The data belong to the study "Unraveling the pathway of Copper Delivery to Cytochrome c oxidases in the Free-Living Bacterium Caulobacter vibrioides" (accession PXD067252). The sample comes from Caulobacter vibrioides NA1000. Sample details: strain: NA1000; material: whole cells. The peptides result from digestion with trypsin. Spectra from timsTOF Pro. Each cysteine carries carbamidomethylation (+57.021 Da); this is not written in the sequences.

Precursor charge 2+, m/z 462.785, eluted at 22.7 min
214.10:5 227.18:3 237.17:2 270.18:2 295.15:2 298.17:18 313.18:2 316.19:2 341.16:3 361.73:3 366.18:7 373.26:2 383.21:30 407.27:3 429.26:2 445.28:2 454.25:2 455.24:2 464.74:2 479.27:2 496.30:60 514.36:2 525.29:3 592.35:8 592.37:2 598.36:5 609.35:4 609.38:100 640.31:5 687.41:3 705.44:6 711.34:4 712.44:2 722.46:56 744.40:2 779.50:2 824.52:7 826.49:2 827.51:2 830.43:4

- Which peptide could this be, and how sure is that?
  TTILIAHR, 0.99

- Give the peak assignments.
  227.18 (int IL), 295.15 (y2-NH3), 298.17 (b3-H2O), 316.19 (b3), 361.73 (y6++), 366.18 (y3-NH3), 383.21 (y3), 429.26 (b4), 479.27 (y4-NH3), 496.30 (y4), 592.35 (y5-NH3), 609.38 (y5), 705.44 (y6-NH3), 722.46 (y6)

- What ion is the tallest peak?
  m/z 609.38 represents y5, namely the last 5 residues (LIAHR), charge 1+.

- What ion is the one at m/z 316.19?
  Identity of m/z 316.19: b3 - the first 3 residues (TTI), charge 1+.

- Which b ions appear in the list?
  b3 and b4.

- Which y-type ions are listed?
  y3, y4, y5 and y6.